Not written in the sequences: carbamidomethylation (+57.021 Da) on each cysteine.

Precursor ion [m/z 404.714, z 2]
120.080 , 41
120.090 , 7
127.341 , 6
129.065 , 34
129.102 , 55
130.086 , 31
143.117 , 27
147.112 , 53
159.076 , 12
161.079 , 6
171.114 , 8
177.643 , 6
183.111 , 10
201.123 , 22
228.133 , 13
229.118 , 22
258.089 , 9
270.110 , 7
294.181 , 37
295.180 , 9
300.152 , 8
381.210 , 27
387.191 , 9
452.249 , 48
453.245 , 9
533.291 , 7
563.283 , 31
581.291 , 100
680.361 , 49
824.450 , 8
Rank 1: GAVEASFK
Chance of being right: 99%
Molecular formula: C36H57N9O12; Monoisotopic mass: 807.4127 Da; Bond coverage: 6 of 7; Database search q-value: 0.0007; Source protein: Pyruvate kinase PKM (PKM, P14618); Species: Homo sapiens; Peptide ends: one end was not made by the enzyme
Assigned peaks: y1 at 147.112, y2 at 294.181, y3 at 381.210, y4 at 452.249, y5 at 581.291, y6 at 680.361, b2 at 129.065, b3 at 228.133, y1-H2O at 129.102, y1-NH3 at 130.086, y5-H2O at 563.283, internal AV-CO at 143.117, internal AS at 159.076, internal AV at 171.114, internal VE-CO at 201.123, internal VE at 229.118, internal AVE at 300.152, immonium F at 120.080

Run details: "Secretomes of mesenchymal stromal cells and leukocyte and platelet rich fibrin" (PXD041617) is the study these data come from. The sample was obtained from Homo sapiens. Protease for the digest: trypsin. Acquisition: HCD on LTQ Orbitrap Elite.